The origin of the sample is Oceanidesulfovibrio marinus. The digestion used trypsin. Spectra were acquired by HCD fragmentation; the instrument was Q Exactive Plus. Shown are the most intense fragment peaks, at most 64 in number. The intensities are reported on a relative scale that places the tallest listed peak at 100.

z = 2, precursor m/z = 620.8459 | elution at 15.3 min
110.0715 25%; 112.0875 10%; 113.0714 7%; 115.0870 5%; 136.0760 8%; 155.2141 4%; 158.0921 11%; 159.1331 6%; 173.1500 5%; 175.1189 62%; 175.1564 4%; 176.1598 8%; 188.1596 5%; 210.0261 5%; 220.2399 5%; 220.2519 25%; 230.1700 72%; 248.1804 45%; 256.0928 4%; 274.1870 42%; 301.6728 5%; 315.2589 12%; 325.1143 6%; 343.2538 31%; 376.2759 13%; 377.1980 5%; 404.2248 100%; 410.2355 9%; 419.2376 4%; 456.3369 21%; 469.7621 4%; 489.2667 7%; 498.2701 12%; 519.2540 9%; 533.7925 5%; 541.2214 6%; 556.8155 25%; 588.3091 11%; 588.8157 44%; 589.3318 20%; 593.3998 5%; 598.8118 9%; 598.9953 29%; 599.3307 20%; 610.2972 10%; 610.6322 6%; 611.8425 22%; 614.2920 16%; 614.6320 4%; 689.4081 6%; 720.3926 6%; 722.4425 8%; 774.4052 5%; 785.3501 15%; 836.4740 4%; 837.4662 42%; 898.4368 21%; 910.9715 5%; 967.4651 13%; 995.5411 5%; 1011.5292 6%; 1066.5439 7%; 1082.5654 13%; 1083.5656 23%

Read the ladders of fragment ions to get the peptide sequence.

With m/z 620.8459 and charge 2+, the precursor has a neutral mass of 1239.677 Da.

y ions, from the C-terminus, starting at water plus a proton (19.018):
y1 175.1189: +156.1011 = R
y 404.2248: +229.1059 = possibly Q + T (order not shown)
y 519.2540: +115.0292 = D
y 785.3501: +266.0961 = possibly E + H (order not shown)
y 898.4368: +113.0867 = L/I
Remainder from the last y ion to MH+: 342.25 = L/I with the terminal +229.16

b ladder, starting at 1.007 for a proton, read from the N-terminus:
b1 343.2538: +342.2465 = L/I with the terminal +229.16
b2 456.3369: +113.0831 = L/I
b3 593.3998: +137.0629 = H
b4 722.4425: +129.0427 = E
b5 837.4662: +115.0237 = D
b7 995.5411: +158.0749 = possibly A + S, or G + T (order not shown)
Step from the last b ion to MH+ less water: 227.13 = possibly A + R, or L/I + N, or Q + V (order not shown)

Given the precursor mass, the b ion at 995.5411 and the y ion at 175.1189 break bonds that are 71.03 apart: A

These singly charged ions give only part of the sequence: [+229.1629]-LLHED<gap 158.0749>AR. Any L could be I.

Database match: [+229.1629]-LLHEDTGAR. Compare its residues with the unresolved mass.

158.0749: TG, 158.069 by calculation
Peptide mass: 1239.677 Da (calculated).

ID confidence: secure, 99%
Labelled peaks: 110.0715 [imm(H)], 112.0875 [imm(R-NH3)], 158.0921 [y1-NH3], 175.1189 [y1], 230.1700 [tag ion], 315.2589 [a1], 343.2538 [b1], 404.2248 [y4], 410.2355 [b5-H2O²⁺], 419.2376 [b5²⁺], 456.3369 [b2], 469.7621 [b6²⁺], 489.2667 [b7-H2O²⁺], 498.2701 [b7²⁺], 519.2540 [y5], 533.7925 [b8²⁺], 593.3998 [b3], 611.8425 [prec-H2O²⁺], 722.4425 [b4], 785.3501 [y7], 837.4662 [b5], 898.4368 [y8], 995.5411 [b7]